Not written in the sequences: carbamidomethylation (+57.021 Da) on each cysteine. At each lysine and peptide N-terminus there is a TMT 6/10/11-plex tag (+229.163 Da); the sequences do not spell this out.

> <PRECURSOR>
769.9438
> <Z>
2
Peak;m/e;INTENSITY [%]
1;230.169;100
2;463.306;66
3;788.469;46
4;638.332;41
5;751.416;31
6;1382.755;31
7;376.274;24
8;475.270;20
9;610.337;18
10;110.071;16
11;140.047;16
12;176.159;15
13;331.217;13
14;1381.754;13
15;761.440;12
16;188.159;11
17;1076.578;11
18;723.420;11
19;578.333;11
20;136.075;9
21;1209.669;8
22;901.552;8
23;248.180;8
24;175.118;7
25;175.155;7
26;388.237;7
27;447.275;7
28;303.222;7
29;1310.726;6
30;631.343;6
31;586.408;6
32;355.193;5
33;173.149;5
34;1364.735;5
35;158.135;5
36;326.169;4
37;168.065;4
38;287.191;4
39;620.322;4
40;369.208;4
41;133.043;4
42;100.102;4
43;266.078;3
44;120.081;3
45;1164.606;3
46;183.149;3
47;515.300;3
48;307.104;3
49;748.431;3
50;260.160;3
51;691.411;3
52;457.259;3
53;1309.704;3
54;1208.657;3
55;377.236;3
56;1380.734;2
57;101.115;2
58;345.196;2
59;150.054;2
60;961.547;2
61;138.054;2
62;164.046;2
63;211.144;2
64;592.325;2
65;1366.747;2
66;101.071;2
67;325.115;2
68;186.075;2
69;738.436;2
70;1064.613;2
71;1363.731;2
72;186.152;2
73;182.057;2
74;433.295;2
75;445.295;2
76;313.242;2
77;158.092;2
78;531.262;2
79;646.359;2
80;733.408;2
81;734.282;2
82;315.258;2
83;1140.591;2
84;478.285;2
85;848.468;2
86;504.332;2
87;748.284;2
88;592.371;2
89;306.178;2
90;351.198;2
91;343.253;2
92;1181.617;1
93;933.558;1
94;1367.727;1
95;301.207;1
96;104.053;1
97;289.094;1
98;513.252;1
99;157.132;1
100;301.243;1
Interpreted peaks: Y immonium = 136.075; int(LP-28) = 183.149; int(LP) = 211.144; intact tag = 230.169; a1 = 303.222; int(PLD) = 326.169; b1 = 331.217; y1 = 376.274; b2 = 388.237; y2-18 = 445.295; a3 = 447.275; b3-18 = 457.259; y2 = 463.306; b3 = 475.270; y3 = 578.333; a4 = 610.337; b4-18 = 620.322; b4 = 638.332; y4 = 691.411; a5 = 723.420; b5-18 = 733.408; b5 = 751.416; y5 = 788.469; b6 = 848.468; y6 = 901.552; a7 = 933.558; b7 = 961.547; y7 = 1064.613; b8 = 1076.578; y9 = 1208.657
Leading candidate: TGSYLPLDSK
Confidence: 99%
Chemical formula: C64[13C]8H117N13[15N]2O21
Calculated monoisotopic mass: 1537.8758 Da
Bonds covered: 9 of 9
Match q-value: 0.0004
Protein match: long-chain-fatty-acid--CoA ligase (NEMVEDRAFT_v1g98096, A7RYU2)
Order taken from the database: none

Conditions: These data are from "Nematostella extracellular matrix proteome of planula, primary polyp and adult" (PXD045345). Organism(s): Nematostella vectensis. Experimental condition: material: decellularized mesoglea (extracellular matrix). Enzyme used for proteolysis: trypsin. Run on Q Exactive.